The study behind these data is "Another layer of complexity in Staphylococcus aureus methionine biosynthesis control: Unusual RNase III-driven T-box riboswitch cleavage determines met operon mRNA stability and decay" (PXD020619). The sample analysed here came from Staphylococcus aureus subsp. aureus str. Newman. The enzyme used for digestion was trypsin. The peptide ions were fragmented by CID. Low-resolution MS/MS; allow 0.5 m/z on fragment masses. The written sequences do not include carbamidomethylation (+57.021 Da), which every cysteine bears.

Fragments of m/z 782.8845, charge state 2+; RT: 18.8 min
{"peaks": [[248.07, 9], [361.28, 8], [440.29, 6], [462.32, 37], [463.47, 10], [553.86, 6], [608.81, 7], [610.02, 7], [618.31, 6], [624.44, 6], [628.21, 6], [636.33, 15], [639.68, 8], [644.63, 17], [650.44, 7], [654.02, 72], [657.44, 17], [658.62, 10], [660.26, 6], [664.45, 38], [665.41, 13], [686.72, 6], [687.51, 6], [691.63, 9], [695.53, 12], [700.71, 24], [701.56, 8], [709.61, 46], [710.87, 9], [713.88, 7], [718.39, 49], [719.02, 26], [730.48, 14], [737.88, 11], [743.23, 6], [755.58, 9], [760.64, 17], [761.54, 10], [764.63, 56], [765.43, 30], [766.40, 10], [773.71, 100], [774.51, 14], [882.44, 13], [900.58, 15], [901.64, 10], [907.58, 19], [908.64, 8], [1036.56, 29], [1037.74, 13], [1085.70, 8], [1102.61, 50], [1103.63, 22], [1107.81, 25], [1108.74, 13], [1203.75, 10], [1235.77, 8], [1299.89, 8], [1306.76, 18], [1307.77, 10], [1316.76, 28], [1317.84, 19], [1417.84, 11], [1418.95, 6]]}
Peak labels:
| m/z | ion |
|---|---|
| 361.28 | y3 |
| 440.29 | b4-17 |
| 462.32 | y4 |
| 463.47 | y4 iso1 |
| 618.31 | y11^2 |
| 654.02 | y12^2 |
| 657.44 | b6 |
| 658.62 | b6 iso1 |
| 664.45 | y6 |
| 665.41 | y6 iso1 |
| 709.61 | b13^2 or y13-18^2 |
| 718.39 | y13^2 |
| 773.71 | precursor-18^2 |
| 882.44 | b8-18 |
| 900.58 | b8 |
| 901.64 | b8 iso1 |
| 907.58 | y8 |
| 908.64 | y8 iso1 |
| 1036.56 | y9 |
| 1037.74 | y9 iso1 |
| 1085.70 | b10-17 |
| 1102.61 | b10 |
| 1103.63 | b10 iso1 |
| 1203.75 | b11 |
| 1235.77 | y11 |
| 1306.76 | y12 |
| 1307.77 | y12 iso1 |
| 1316.76 | b12 |
| 1317.84 | b12 iso1 |
| 1417.84 | b13 |
| 1418.95 | b13 iso1 |
Ranking:
  KEAQAEKDSDTLTK with an M+1 precursor (prob. 90%)
Modified residues: none; Chemical formula: C64H110N18O27; Bond coverage: 10 of 13; Source protein: Uncharacterized protein (NWMN_1631, A0A0H3KH29); Residues the ladder does not order: Q4-A5, K7-D8, S9-D10